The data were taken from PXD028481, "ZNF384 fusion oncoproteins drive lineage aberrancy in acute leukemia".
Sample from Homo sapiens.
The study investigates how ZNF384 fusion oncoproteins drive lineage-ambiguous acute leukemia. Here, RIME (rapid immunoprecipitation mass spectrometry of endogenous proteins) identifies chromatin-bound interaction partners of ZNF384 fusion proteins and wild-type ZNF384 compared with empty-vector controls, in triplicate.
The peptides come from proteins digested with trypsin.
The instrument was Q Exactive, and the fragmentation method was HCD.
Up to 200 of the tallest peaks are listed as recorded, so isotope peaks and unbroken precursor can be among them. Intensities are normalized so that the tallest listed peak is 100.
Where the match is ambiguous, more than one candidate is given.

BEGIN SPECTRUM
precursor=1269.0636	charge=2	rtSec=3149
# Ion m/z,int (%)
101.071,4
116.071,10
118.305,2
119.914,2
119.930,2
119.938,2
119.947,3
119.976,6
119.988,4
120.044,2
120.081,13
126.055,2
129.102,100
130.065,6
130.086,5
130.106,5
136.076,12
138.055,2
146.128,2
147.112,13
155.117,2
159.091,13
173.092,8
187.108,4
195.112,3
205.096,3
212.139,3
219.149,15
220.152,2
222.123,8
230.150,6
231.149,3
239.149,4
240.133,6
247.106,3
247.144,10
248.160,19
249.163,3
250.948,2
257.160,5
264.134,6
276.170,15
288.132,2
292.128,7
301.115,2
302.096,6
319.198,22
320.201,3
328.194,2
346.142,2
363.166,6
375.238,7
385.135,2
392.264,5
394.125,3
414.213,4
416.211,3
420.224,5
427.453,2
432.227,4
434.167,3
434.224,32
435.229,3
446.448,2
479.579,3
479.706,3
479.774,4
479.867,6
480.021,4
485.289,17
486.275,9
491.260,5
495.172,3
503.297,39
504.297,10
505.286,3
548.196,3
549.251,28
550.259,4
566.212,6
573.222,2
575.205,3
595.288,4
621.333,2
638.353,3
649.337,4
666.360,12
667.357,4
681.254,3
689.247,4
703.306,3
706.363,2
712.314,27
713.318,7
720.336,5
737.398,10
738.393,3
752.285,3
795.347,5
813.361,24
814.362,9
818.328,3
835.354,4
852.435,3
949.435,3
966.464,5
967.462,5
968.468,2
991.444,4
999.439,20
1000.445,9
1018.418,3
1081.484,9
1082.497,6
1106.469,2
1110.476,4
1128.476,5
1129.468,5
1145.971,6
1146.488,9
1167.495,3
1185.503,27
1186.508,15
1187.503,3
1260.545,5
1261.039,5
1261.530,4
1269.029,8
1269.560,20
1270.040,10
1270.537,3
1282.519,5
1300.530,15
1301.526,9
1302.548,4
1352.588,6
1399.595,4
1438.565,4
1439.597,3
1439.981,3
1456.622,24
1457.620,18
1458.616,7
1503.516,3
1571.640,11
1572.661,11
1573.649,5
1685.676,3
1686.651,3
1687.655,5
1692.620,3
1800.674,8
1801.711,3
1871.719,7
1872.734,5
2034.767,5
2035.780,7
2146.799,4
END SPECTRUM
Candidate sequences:
1. VFKQYANDN[+0.9840]GVDGEWTYDDATK (confidence 99%)
Mods: deamidation on N9
Elemental formula: C112H157N27O41
Calculated mass: 2536.1030 Da
Error: +3.8 ppm
Share of listed intensity explained: 69%
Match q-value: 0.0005
Order taken from the database: V1-F2, N7-D8
Ions assigned:
ion	m/z
imm. Q	101.071
imm. F	120.081
y1-H2O	129.102
y1-NH3	130.086
y1-H2O 13C	130.106
imm. Y	136.076
y1	147.112
imm. W	159.091
internal AT	173.092
a2	219.149
a2 13C	220.152
y2-H2O	230.150
b2	247.144
y2	248.160
y2 13C	249.163
internal KQ	257.160
internal QY-CO	264.134
internal FK	276.170
internal WT	288.132
internal QY	292.128
internal AND	301.115
internal DGE	302.096
y3	319.198
y3 13C	320.201
internal QYA	363.166
b3	375.238
internal YDD	394.125
y4-H2O	416.211
internal KQY	420.224
y4	434.224
y4 13C	435.229
b4-H2O	485.289
b4-NH3	486.275
internal KQYA	491.260
internal TYDD	495.172
b4	503.297
b4 13C	504.297
y5	549.251
y5 13C	550.259
b5-NH3	649.337
b5	666.360
y6	712.314
y6 13C	713.318
b6	737.398
y7-H2O	795.347
y7	813.361
y7 13C	814.362
b8-NH3	949.435
b8	966.464
b8 13C	967.462
b8 13C2	968.468
y8	999.439
y8 13C	1000.445
b9	1081.484
y9-H2O	1110.476
y9	1128.476
y10-H2O	1167.495
y10	1185.503
y10 13C	1186.508
y10 13C2	1187.503
precursor-NH3^2	1260.545
precursor-NH3^2 13C	1261.039
precursor-NH3^2 13C2	1261.530
y11-H2O	1282.519
y11	1300.530
y11 13C	1301.526
y12	1399.595
y13-NH3	1439.597
y13	1456.622
y13 13C	1457.620
y13 13C2	1458.616
y14	1571.640